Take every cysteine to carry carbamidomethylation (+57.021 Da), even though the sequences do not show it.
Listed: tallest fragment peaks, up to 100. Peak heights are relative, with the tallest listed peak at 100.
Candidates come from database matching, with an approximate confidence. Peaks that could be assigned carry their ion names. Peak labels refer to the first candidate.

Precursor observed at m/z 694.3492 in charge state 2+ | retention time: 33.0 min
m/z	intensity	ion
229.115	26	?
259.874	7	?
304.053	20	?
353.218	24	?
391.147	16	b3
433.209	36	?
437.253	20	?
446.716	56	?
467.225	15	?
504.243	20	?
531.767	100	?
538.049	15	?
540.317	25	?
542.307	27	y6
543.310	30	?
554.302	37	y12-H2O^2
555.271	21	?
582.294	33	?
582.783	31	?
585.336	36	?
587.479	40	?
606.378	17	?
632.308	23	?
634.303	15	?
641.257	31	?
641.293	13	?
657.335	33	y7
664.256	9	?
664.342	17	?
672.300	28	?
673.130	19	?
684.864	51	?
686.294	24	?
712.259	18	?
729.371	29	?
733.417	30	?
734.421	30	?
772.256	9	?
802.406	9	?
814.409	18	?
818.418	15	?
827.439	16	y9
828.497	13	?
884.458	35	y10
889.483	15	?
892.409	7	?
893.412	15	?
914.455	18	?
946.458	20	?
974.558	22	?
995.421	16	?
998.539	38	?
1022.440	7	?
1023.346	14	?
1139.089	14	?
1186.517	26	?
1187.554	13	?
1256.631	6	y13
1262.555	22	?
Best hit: MMQLGVADPAGAAR
Certainty: 90%
Calculated mass: 1386.6748 Da
Precursor error: +6.5 ppm
Share of listed intensity explained: 12%
Bonds covered: 6 of 13
Species: Caulobacter vibrioides
Neutral mass: 1386.684 Da
Residues the ladder does not order: M2-Q3, V6-A7, P9-R14

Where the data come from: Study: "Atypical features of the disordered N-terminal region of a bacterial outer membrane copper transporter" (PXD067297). The sample is from Caulobacter vibrioides NA1000. Recorded for this sample: strain: NA1000; medium: PYE. Proteins were digested with trypsin. Source instrument: timsTOF Pro.